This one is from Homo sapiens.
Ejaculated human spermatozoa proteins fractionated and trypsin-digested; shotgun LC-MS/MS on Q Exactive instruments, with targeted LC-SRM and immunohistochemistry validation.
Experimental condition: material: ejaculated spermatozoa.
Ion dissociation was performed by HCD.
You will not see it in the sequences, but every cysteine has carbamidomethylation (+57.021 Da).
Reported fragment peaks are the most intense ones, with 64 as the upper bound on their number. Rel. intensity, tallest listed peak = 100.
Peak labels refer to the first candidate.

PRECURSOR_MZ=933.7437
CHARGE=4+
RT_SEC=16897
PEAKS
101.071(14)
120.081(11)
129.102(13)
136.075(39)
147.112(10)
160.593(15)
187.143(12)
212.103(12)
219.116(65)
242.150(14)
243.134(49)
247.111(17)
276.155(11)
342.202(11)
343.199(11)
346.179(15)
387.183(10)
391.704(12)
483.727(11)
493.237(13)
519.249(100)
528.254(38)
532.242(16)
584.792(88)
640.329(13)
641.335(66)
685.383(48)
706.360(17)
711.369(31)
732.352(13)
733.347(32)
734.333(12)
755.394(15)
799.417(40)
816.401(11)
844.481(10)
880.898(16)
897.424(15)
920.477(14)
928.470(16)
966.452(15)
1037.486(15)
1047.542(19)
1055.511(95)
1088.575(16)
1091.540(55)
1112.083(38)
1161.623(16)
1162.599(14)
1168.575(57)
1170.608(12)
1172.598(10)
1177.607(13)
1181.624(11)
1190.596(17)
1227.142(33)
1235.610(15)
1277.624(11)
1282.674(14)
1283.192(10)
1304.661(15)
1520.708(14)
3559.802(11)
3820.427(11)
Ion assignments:
* 147.112 = y1+ +K
* 276.155 = y2+ +E
* 685.383 = y6+
* 343.199 = y6++
* 799.417 = y7+ +N
* 928.470 = y8+ +E
* 1091.540 = y9+ +Y
* 1190.596 = y10+ +V
* 1112.083 = y19++
* 1161.623 = y20++ +V
* 1282.674 = y22++ +LE
* 640.329 = b7+
* 711.369 = b8+ +A
* 897.424 = b10+ +AD
* 1055.511 = b12+ +SA
* 1168.575 = b13+ +I
* 129.102 = y1-H2O+
* 387.183 = y3-NH3+
* 391.704 = y7-NH3++
* 1172.598 = y10-H2O+
* 966.452 = b11-H2O+
* 1037.486 = b12-H2O+
* 242.150 = int VAA
* 342.202 = int LEV
* 101.071 = imm(Q)
* 136.075 = imm(Y)
Rank 1: PPSASTVAADSAILEVLQSNIQHVLVYENPALQEK
How sure: fairly high, 90%
Modifications: none
Formula: C165H267N43O55
Theoretical neutral mass: 3730.9418 Da
Precursor error: +1.1 ppm
Organism: Homo sapiens